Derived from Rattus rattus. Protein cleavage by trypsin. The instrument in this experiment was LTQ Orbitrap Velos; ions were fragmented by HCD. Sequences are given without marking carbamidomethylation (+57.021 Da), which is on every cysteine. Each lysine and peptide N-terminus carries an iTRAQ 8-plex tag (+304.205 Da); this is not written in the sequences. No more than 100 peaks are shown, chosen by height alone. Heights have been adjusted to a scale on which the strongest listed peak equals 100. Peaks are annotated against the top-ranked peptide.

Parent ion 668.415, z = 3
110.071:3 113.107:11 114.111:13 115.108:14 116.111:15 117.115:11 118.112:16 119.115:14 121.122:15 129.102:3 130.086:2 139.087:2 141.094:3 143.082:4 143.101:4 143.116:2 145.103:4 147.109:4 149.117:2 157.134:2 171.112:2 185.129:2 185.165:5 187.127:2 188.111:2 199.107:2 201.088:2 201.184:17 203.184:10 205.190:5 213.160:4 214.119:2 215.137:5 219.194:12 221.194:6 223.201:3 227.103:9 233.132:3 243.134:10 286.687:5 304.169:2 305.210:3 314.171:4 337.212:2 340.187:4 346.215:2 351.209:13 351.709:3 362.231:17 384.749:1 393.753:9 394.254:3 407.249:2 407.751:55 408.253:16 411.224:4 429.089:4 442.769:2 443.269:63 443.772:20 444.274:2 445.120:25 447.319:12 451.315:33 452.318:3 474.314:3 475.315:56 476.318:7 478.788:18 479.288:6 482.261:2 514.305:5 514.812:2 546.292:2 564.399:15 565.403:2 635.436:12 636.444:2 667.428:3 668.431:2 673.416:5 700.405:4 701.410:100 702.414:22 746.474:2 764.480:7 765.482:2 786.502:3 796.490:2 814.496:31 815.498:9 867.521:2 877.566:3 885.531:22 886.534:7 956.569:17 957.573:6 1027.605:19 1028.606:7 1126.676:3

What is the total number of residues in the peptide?
The peptide is 14 residues long.

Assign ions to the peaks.
113.107 tag reporter, 114.111 tag reporter, 115.108 tag reporter, 116.111 tag reporter, 117.115 tag reporter, 118.112 tag reporter, 119.115 tag reporter, 121.122 tag reporter, 143.082 internal AA, 143.116 internal AV-CO, 157.134 internal IA-CO, 171.112 internal AV, 185.129 internal IA, 185.165 internal VL-CO, 199.107 internal PE-CO, 201.088 internal EA, 213.160 internal VL, 214.119 internal AAA, 215.137 internal EI-CO, 227.103 internal PE, 243.134 internal EI, 305.210 tag ion, 314.171 internal EIA, 340.187 internal LPE, 362.231 b1, 411.224 internal PEIA, 447.319 a2, 451.315 y1, 452.318 y1 M+1, 475.315 b2, 476.318 b2 M+1, 482.261 internal PEIAA, 564.399 y2, 565.403 y2 M+1, 635.436 y3, 636.444 y3 M+1, 673.416 a4, 701.410 b4, 702.414 b4 M+1, 746.474 y4-H2O, 764.480 y4, 765.482 y4 M+1, 786.502 a5, 796.490 b5-H2O, 814.496 b5, 815.498 b5 M+1, 867.521 b6-H2O, 877.566 y5, 885.531 b6, 886.534 b6 M+1, 956.569 b7, 957.573 b7 M+1, 1027.605 b8, 1028.606 b8 M+1, 1126.676 b9

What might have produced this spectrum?
GLPEIAAAVLEALK (prob. 0.99)

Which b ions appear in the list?
b1, b2, b4, b5, b6, b7, b8 and b9.

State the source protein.
Probable gluconokinase (Idnk, Q32PY9, Rattus norvegicus), residues 172 to 185.

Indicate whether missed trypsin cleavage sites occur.
No missed cleavages.

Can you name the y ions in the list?
y1, y2, y3, y4 and y5.